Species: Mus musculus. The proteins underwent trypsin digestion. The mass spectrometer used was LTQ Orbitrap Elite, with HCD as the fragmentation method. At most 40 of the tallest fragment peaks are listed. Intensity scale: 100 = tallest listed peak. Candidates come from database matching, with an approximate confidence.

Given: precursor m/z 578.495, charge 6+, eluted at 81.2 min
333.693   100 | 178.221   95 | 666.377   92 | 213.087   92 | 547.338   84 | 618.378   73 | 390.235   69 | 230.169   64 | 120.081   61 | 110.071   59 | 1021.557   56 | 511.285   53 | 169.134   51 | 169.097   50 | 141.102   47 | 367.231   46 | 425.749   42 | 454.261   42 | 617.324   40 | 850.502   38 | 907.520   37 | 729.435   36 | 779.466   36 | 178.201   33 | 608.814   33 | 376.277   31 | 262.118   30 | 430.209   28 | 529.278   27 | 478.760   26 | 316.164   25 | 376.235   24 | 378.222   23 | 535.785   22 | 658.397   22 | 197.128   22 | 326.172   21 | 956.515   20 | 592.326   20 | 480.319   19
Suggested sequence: [+229.1629]-HIADLAGNPDLVLPVPAFNVINGGSHAGNK[+229.1629]
Confidence: probable, 90%
PTMs: a TMT 6/10/11-plex tag on the N-terminus and a TMT 6/10/11-plex tag on K30
Calculated mass: 3464.8934 Da
Observed mass: 3464.926 Da
Residues whose order the peaks leave open: A3-D4, P9-D10, L11-V20, G23-S25, G28-N29
Peaks accounted for: 333.693 -> b4++ | 666.377 -> b4+ | 213.087 -> internal PD | 547.338 -> y3+ | 618.378 -> y4+ | 390.235 -> b5++ | 230.169 -> cleaved tag | 120.081 -> imm F | 110.071 -> imm H | 1021.557 -> b8+ | 511.285 -> b8++ | 169.134 -> internal PV-CO | 169.097 -> internal PA | 141.102 -> internal PA-CO | 367.231 -> b1+ | 425.749 -> b6++ | 454.261 -> b7++ | 617.324 -> b10++ | 850.502 -> b6+ | 907.520 -> b7+ | 779.466 -> b5+ | 608.814 -> b10-NH3++ | 376.277 -> y1+ | 262.118 -> internal FN | 430.209 -> internal PAFN | 529.278 -> internal PAFNV | 478.760 -> y8++ | 316.164 -> internal PAF | 378.222 -> y5++ | 535.785 -> y9++ | 197.128 -> internal PV | 326.172 -> internal PDL | 956.515 -> y8+ | 592.326 -> y10++ | 480.319 -> b2+